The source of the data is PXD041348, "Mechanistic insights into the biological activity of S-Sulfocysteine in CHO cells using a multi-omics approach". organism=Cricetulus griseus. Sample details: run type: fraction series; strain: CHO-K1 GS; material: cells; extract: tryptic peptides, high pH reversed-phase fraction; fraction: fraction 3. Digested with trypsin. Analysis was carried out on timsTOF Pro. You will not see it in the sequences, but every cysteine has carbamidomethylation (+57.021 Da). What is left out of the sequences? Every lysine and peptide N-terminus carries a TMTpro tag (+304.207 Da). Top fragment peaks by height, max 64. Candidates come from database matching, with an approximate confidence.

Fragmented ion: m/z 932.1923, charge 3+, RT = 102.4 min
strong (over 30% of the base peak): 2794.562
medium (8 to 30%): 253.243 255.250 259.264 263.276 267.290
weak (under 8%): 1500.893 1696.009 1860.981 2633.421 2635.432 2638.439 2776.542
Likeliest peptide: SLTGIEYKPVSATGSEDK
Assignment confidence: toss-up, 60%
Identified fragments: 1500.89 b(8); 2794.56 precursor